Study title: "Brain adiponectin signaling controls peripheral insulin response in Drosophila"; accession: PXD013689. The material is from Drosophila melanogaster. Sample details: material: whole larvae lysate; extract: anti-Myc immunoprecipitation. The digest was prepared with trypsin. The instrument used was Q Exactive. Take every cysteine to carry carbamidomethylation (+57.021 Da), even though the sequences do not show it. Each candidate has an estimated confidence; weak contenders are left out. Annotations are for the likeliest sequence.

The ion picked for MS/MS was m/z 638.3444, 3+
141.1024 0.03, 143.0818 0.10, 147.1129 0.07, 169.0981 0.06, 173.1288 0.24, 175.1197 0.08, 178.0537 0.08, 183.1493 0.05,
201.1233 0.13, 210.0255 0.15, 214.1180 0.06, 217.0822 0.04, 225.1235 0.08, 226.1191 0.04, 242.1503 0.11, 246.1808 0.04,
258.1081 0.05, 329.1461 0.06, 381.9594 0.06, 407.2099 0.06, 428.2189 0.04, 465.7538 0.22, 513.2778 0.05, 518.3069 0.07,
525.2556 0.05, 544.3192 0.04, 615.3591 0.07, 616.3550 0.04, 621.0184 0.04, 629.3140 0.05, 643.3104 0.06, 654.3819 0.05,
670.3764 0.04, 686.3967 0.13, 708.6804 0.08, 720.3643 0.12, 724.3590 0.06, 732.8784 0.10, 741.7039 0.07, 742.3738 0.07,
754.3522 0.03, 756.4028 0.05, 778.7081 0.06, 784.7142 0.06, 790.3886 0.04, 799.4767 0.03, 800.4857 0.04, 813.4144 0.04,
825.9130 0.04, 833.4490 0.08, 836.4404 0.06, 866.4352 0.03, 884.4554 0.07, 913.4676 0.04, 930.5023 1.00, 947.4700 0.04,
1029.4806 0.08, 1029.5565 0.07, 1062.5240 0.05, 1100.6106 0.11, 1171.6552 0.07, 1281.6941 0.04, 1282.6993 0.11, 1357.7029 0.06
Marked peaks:
| m/z | ion |
|---|---|
| 175.12 | y1 +R |
| 518.31 | y4 +SQK |
| 720.36 | y6 +SD |
| 833.45 | y7 +L |
| 930.50 | y8 +P |
| 465.75 | y8^2 |
| 1029.56 | y9 +V |
| 1100.61 | y10 +A |
| 1171.66 | y11 +A |
| 1357.70 | y13 +DA |
| 836.44 | y17^2 |
| 242.15 | b2 +LQ |
| 742.37 | b8 |
| 813.41 | b9 +A |
| 884.46 | b10 +A |
| 913.47 | y8-17 |
| 225.12 | b2-17 |
| 724.36 | b8-18 |
| 866.44 | b10-18 |
| 173.13 | int. LS-28 |
| 201.12 | int. LS |
| 258.11 | int. DAA |
Proposed sequence: LQGSAVDAAAVPLSDSQKR [confident]
PTMs: none; Formula: C80H137N25O29; Calculated monoisotopic mass: 1912.0014 Da; Mass error: +5.2 ppm; Intensity explained: 54%; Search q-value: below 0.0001; Protein match: Protein 4.1 homolog (cora, Q9V8R9); Protein positions: 666-684; Protein's organism: Drosophila melanogaster; Neutral mass: 1912.011 Da
Likely interfering peptide: AAADATKPEQQLAAVQAAR, 3+, precursor 637.34. Ions: b2 143.08, b3 214.12, b4 329.15, y5 544.32, y6 615.36, y7 686.40, y8 799.48, y12 1281.69